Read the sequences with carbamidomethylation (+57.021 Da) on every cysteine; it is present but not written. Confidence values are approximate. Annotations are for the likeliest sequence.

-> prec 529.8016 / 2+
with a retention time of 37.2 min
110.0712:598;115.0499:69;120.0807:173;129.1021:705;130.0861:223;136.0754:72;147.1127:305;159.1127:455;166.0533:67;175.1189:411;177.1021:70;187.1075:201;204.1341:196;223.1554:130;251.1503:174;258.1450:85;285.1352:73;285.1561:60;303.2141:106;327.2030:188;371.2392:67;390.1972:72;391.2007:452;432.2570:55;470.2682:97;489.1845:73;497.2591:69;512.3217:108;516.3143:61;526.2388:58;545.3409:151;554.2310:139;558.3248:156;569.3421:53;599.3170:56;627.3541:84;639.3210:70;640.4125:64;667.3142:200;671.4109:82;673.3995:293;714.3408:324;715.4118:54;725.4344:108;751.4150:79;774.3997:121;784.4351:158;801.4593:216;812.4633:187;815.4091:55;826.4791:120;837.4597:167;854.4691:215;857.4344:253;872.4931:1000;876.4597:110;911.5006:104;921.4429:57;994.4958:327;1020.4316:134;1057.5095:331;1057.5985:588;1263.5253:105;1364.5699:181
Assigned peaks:
* 175.1189 = y(1) +R
* 303.2141 = y(2) +K
* 432.2570 = y(3) +E
* 545.3409 = y(4) +L
* 673.3995 = y(5) +Q
* 801.4593 = y(6) +Q
* 872.4931 = y(7) +A
* 187.1075 = b(2) +SV
* 258.1450 = b(3) +A
* 784.4351 = y(6)-NH3
* 159.1127 = a(2)
First choice: SVAQQLEKR
Match probability: 0.99
Modified residues: none | Calculated monoisotopic mass: 1057.5880 Da | Precursor mass error: +0.6 ppm | Share of listed intensity explained: 27% | Cleavages seen: 7 of 8 | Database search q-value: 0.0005 | Precursor neutral mass: 1057.589 Da | Termini: one end was not made by the enzyme | Stretches of unproven order: S1-V2

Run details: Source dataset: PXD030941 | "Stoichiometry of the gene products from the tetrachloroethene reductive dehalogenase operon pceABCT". The proteins had been digested by trypsin. Acquisition instrument: Orbitrap Exploris 480.